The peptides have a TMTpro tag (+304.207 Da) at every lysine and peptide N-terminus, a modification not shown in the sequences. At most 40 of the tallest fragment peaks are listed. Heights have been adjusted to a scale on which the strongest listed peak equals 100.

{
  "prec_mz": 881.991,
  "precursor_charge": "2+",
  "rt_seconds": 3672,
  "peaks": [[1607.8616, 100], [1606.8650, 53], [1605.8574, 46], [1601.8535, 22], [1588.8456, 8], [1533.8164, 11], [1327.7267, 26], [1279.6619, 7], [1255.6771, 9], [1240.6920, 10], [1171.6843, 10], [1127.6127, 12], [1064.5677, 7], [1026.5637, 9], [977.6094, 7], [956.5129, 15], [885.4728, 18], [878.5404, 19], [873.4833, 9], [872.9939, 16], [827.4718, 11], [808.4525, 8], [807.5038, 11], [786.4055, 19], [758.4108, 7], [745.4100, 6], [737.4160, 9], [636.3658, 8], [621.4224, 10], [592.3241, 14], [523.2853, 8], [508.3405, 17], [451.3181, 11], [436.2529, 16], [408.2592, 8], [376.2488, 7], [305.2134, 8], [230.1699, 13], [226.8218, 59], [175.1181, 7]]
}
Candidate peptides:
#1 MSLTAQGASQPLVR (near certain)
Formula: C69[13C]7H132N20[15N]2O23S
Neutral mass: 1761.967 Da
Order taken from the database: G7-A8, S9-Q10, P11-V13
Identified fragments: y1 = 175.1181, intact tag = 305.2134, a1 = 408.2592, b1 = 436.2529, b2 = 523.2853, b3 = 636.3658, b4 = 737.4160, b5 = 808.4525, y8 = 827.4718, parent-NH3++ = 873.4833, y10 = 1026.5637, b8 = 1064.5677, y11 = 1127.6127, y12 = 1240.6920, b10 = 1279.6619, y13 = 1327.7267

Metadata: Digestion of the proteins employed trypsin. Acquired on Orbitrap Fusion Lumos.